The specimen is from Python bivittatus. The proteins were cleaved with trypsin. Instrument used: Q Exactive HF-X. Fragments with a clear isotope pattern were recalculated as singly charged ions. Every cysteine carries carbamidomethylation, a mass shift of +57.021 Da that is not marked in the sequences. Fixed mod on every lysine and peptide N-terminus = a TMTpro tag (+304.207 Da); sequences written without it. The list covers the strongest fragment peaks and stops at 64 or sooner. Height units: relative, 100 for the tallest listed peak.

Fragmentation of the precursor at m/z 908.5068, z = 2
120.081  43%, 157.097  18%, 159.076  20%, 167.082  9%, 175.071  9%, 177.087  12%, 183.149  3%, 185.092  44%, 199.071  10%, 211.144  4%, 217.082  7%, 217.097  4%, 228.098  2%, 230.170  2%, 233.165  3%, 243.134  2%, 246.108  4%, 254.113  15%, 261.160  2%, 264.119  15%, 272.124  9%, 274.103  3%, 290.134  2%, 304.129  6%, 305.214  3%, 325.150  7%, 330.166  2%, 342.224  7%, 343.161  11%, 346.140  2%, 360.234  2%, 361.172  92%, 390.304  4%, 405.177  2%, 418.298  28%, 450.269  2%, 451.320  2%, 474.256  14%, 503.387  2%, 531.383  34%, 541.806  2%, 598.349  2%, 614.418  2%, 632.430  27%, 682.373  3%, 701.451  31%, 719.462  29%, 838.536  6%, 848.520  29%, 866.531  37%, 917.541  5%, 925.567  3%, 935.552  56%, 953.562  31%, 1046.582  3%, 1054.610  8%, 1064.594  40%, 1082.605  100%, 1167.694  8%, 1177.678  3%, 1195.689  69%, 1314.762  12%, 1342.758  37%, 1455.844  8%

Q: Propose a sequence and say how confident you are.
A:
1) LITSFSELFLPSSA - 99%

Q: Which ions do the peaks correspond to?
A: 120.081 is immonium F | 157.097 is int. PS-CO | 159.076 is y2-H2O | 167.082 is int. PS-H2O | 175.071 is int. SS | 177.087 is y2 | 183.149 is int. LP-CO | 185.092 is int. PS | 199.071 is int. SE-H2O | 211.144 is int. LP | 217.082 is int. SE | 233.165 is int. LF-CO | 243.134 is int. EL | 246.108 is y3-H2O | 254.113 is int. PSS-H2O | 261.160 is int. LF | 264.119 is y3 | 272.124 is int. PSS | 305.214 is tag ion | 330.166 is int. SEL | 343.161 is y4-H2O | 361.172 is y4 | 390.304 is a1 | 418.298 is b1 | 474.256 is y5 | 503.387 is a2 | 531.383 is b2 | 614.418 is b3-H2O | 632.430 is b3 | 701.451 is b4-H2O | 719.462 is b4 | 838.536 is a5 | 848.520 is b5-H2O | 866.531 is b5 | 925.567 is a6 | 935.552 is b6-H2O | 953.562 is b6 | 1054.610 is a7 | 1064.594 is b7-H2O | 1082.605 is b7 | 1167.694 is a8 | 1177.678 is b8-H2O | 1195.689 is b8 | 1314.762 is a9 | 1342.758 is b9 | 1455.844 is b10

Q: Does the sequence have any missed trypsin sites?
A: Zero.

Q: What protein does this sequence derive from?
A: Enolase-phosphatase E1 (ENOPH1, A0A9F2N6C8), residues 248 to 261.